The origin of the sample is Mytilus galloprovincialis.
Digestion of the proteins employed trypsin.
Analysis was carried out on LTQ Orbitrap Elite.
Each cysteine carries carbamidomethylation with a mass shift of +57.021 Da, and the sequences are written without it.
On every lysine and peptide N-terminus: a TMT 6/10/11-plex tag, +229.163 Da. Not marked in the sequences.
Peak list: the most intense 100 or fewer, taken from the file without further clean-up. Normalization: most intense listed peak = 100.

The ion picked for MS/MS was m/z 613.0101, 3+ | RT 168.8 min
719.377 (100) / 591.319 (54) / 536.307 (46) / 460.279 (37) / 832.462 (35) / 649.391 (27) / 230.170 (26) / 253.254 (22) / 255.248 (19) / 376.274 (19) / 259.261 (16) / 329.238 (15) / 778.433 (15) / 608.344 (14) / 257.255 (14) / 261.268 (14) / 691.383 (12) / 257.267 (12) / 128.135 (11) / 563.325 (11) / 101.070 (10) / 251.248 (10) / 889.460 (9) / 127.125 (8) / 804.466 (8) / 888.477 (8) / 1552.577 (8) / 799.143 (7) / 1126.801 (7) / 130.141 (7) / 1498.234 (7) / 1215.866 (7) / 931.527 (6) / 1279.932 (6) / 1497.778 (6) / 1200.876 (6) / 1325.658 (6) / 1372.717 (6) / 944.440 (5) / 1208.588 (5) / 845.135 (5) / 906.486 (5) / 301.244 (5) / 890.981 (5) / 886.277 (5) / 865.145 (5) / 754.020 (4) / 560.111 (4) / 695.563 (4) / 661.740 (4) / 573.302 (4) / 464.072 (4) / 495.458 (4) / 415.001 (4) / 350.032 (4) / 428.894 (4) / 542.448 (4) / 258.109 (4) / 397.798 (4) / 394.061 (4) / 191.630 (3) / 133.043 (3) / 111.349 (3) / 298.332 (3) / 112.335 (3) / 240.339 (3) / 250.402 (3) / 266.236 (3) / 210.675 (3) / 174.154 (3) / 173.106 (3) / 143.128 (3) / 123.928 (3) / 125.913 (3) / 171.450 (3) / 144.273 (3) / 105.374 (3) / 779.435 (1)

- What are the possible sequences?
  VMMQIVQELCK
Match confidence: high, 99%
Alternatives: -

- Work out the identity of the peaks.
  101.070 [imm(Q)], 127.125 [reporter], 128.135 [reporter], 130.141 [reporter], 133.043 [imm(C(cam))], 230.170 [tag ion], 258.109 [int. QE], 301.244 [a1], 329.238 [b1], 376.274 [y1], 460.279 [b2], 536.307 [y2], 563.325 [a3], 573.302 [b3-H2O], 591.319 [b3], 649.391 [y3], 691.383 [a4], 719.377 [b4], 778.433 [y4], 779.435 [y4 13C], 804.466 [a5], 832.462 [b5], 888.477 [y5-H2O], 889.460 [y5-NH3], 906.486 [y5], 931.527 [b6]

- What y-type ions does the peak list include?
  y1, y2, y3, y4 and y5.

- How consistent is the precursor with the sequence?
  The theoretical value, m/z 613.0098, yields a relative error of +0.4 ppm.